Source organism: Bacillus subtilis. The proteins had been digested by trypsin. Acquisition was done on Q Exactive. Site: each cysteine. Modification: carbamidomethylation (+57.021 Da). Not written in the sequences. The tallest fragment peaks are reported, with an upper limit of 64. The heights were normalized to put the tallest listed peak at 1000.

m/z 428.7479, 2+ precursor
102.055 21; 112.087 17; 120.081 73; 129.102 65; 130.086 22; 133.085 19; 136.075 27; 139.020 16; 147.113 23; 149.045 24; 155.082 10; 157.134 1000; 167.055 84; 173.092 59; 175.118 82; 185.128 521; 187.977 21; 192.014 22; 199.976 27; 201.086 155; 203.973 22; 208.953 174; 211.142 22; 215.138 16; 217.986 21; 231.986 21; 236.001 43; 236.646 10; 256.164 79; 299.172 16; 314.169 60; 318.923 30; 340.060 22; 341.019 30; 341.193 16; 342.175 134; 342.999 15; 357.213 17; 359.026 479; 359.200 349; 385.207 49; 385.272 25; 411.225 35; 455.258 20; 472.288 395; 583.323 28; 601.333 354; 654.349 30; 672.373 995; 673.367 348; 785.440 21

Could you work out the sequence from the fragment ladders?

Precursor m/z 428.7479, charge 2+, neutral mass 855.481 Da.

y series (read from the C-terminus; start 19.018, water plus a proton):
y1 175.118: +156.100 = R
y3 359.200: +184.082 = a gap (could be P + S, in either order)
y4 472.288: +113.088 = L/I
y5 601.333: +129.045 = E
y6 672.373: +71.040 = A
y7 785.440: +113.067 = L/I
Mass difference, last y ion to MH+: 71.05 = A

Reading the b ions from the N-terminus, with a proton (1.007) as the start:
b2 185.128: +184.121 = a gap (could be A + L/I, in either order)
b3 256.164: +71.036 = A
b4 385.207: +129.043 = E

These steps get as far as ALAEL[gap 184.082]R, leaving the gaps open. L = Leu or Ile.

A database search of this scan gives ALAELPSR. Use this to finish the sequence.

PS accounts for the 184.082 gap (calc. 184.085).
Its calculated mass is 855.481 Da, and the precursor gives 855.481.

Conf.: near certain
Marked peaks: [(175.118, "y1"), (359.200, "y3"), (472.288, "y4"), (236.646, "y4++"), (601.333, "y5"), (672.373, "y6"), (785.440, "y7"), (185.128, "b2"), (256.164, "b3"), (385.207, "b4"), (341.193, "y3-H2O"), (342.175, "y3-NH3"), (455.258, "y4-NH3"), (583.323, "y5-H2O"), (654.349, "y6-H2O"), (157.134, "a2"), (357.213, "a4"), (173.092, "internal AE-CO"), (201.086, "internal AE"), (211.142, "internal LP"), (314.169, "internal LAE"), (411.225, "internal AELP"), (102.055, "imm. E"), (112.087, "imm. R-NH3")]